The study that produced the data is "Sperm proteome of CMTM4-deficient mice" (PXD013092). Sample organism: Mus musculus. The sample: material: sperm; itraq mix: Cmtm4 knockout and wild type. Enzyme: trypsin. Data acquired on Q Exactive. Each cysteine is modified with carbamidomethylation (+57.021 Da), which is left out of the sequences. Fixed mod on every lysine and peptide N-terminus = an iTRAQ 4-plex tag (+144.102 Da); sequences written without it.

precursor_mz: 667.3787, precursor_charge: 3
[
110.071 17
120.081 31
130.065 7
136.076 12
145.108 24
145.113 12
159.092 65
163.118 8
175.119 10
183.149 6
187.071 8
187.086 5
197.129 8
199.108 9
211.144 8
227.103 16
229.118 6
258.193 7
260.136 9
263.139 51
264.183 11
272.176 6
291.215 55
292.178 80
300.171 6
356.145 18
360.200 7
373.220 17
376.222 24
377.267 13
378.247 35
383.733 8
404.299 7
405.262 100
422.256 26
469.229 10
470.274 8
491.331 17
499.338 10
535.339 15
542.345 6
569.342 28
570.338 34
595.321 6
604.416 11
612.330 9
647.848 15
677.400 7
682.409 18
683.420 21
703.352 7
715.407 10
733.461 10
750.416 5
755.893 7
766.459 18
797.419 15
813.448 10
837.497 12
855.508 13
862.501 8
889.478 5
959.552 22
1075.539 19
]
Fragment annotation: y1 +K 291.215, y2 +S 378.247, y3 +I 491.331, y4 +L 604.416, y5 +E 733.461, y6 +E 862.501, y7 +P 959.552, b2 +QS 360.200, b4 +PL 570.338, b5 +I 683.420, b7 +TA 855.508, b6-H2O 766.459, b7-H2O 837.497, a4 542.345, int PEE 356.145, int PEEL 469.229, imm. W 159.092, tag ion 145.108
Suggested sequence: QSPLITAWPEELISK 99%
Modified residues: only the fixed ones
Molecular formula: C87[13C]6H150N20[15N]2O26
Error: -4.5 ppm
Intensity explained: 35%
Bond coverage: 11 of 14
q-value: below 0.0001
Species: Mus musculus
Precursor neutral mass: 1999.114 Da
Order taken from the database: Q1-S2, P3-L4, T6-A7